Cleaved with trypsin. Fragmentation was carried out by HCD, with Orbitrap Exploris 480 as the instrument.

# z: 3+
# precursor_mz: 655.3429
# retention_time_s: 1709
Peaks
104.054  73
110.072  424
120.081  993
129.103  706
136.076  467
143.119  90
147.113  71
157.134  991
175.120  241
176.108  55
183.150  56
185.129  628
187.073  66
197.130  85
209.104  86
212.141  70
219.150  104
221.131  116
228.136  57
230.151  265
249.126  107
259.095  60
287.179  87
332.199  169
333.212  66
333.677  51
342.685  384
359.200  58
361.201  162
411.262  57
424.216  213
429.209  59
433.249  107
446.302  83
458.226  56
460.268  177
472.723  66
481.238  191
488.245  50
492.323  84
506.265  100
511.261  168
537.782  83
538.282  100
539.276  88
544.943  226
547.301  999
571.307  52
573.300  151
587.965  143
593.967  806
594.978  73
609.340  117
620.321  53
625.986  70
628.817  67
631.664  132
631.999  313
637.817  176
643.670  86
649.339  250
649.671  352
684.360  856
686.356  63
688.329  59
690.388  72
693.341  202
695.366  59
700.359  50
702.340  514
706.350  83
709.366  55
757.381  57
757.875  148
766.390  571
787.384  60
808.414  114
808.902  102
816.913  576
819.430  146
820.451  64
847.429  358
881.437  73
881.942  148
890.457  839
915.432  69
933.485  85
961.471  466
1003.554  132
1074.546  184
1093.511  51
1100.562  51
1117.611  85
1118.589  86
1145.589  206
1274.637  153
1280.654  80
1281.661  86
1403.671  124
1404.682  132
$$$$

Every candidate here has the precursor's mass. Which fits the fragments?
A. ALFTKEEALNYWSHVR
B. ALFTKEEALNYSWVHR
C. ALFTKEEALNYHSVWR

Option: C; peptide: ALFTKEEALNYHSVWR. b and y ions matched in the spectrum: 26 for A, 26 for B and 29 for C.

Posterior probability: 0.99
What each peak is: 547.30 (y4), 120.08 (imm(F)), 157.13 (a2), 684.36 (y5), 890.46 (b8), 593.97 (y14+++), 185.13 (b2), 816.91 (y13++), 766.39 (y12++), 702.34 (y11++), 136.08 (imm(Y)), 961.47 (y7), 110.07 (imm(H)), 342.69 (y5++), 847.43 (y6), 649.67 (p-NH3+++), 230.15 (internal-TK), 649.34 (p-H2O+++), 175.12 (y1), 544.94 (y13+++), 424.22 (y6++), 1145.59 (y9), 693.34 (y11-H2O++), 481.24 (y7++), 1074.55 (y8), 460.27 (y3), 637.82 (y10++), 332.20 (b3), 361.20 (y2), 1274.64 (y10), 573.30 (y9++), 881.94 (y14-NH3++), 757.88 (y12-NH3++), 819.43 (b7), 1003.55 (b9), 1404.68 (y11 13C), 631.66 (y15+++), 1403.67 (y11), 221.13 (internal-FT-CO), 433.25 (b4), 249.13 (internal-FT), 538.28 (y8++ 13C), 506.27 (internal-FTKE), 1281.66 (b11 13C), 537.78 (y8++), 1280.65 (b11), 881.44 (y14-H2O++), 690.39 (b6), 212.14 (internal-TK-H2O), 628.82 (y10-H2O++), 472.72 (y7-NH3++), 259.10 (internal-EE), 228.14 (internal-LN), 757.38 (y12-H2O++), 458.23 (internal-KEEA), 709.37 (b12++), 333.68 (y5-H2O++), 1100.56 (b10-NH3), 700.36 (b12-H2O++)